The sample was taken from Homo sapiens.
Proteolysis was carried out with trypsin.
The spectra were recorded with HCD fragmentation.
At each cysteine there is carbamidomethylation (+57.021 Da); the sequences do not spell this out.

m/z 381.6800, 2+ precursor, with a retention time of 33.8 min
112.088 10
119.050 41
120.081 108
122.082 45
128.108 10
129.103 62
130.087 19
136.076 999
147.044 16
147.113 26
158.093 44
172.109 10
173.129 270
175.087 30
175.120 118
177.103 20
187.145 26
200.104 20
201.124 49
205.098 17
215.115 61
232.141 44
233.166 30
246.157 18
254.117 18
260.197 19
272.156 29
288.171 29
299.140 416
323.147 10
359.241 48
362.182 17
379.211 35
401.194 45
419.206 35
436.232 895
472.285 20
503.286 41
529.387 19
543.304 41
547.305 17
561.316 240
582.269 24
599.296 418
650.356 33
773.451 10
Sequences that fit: {"YYGFGR": "90%"}
Chemical formula: C37H47N9O9 | Calculated monoisotopic mass: 761.3497 Da | Mass error: -5.5 ppm | Backbone bonds with an ion: 5 of 5 | Species: Homo sapiens | Precursor neutral mass: 761.345 Da | Residues the ladder does not order: none
Ion assignments: 175.120 [y1+] | 232.141 [y2+] | 379.211 [y3+] | 436.232 [y4+] | 599.296 [y5+] | 158.093 [y1-NH3+] | 215.115 [y2-NH3+] | 362.182 [y3-NH3+] | 419.206 [y4-NH3+] | 582.269 [y5-NH3+] | 299.140 [a2+] | 177.103 [internal GF-CO] | 205.098 [internal GF] | 112.088 [imm(R-NH3)] | 120.081 [imm(F)] | 136.076 [imm(Y)]